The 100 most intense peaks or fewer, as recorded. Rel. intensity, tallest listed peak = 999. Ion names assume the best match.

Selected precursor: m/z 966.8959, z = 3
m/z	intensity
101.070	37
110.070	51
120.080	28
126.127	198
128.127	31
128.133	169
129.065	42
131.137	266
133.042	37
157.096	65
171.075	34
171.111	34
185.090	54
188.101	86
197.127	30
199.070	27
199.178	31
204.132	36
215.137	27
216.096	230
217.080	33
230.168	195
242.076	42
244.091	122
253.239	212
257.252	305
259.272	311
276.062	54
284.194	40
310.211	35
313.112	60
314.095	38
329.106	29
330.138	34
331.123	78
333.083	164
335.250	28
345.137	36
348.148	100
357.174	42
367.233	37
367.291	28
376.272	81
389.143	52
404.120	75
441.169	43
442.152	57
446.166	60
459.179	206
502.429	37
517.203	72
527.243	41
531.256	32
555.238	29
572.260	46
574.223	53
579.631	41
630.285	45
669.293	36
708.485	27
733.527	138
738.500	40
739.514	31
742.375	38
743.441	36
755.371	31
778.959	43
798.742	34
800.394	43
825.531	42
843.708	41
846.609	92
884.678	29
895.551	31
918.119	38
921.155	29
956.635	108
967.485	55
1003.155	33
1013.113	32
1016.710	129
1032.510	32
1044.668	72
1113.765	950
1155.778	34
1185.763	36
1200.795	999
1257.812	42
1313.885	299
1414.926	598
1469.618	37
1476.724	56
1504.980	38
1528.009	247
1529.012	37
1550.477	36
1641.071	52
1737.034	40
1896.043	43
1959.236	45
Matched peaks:
376.272	y1 +K[TMT6plex]
733.527	y2 +K[TMT6plex]
846.609	y3 +L
1016.710	y5 +GL
1113.765	y6 +P
1200.795	y7 +S
1313.885	y8 +I
1414.926	y9 +T
1528.009	y10 +L
216.096	b2 +NT
331.123	b3 +D
459.179	b4 +Q
572.260	b5 +I
199.070	b2-NH3
313.112	b3-H2O
314.095	b3-NH3
441.169	b4-H2O
442.152	b4-NH3
555.238	b5-NH3
188.101	a2
129.065	internal AG
157.096	internal SP-CO
171.111	internal LG
185.090	internal SP
197.127	internal LT-H2O
215.137	internal LT
217.080	internal TD
244.091	internal DQ
276.062	internal C[Carbamidomethyl]D
284.194	internal ILG
333.083	internal GC[Carbamidomethyl]D
345.137	internal TDQ
357.174	internal DQI
389.143	internal C[Carbamidomethyl]DL
404.120	internal AGC[Carbamidomethyl]D
446.166	internal GC[Carbamidomethyl]DL
738.500	internal PGLLK[TMT6plex]
101.070	immonium Q
133.042	immonium C(cam)
230.168	whole tag
126.127	tag reporter
128.127	tag reporter
128.133	tag reporter
131.137	tag reporter
1529.012	y10 iso1
First choice: NTDQILGLAGC[Carbamidomethyl]DLLTISPGLLK[TMT6plex]K[TMT6plex] (confidence 99%)
Calculated monoisotopic mass: 2897.6666 Da
Matched intensity: 68%
Bonds covered: 13 of 22
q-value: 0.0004
Order not fixed by the main ion series: N1-T2, L6-L13, G19-L20

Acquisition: Origin (species): Mytilus galloprovincialis. Sample details: run type: fraction series; material: gills; mixed conditions: control, solvent control (acetone) and TDCPP 10 µg/L at 7 and 28 days; extract: high pH reversed-phase peptide fraction; fraction: fraction 7. Digestion of the proteins employed trypsin. Instrument of acquisition: LTQ Orbitrap Elite.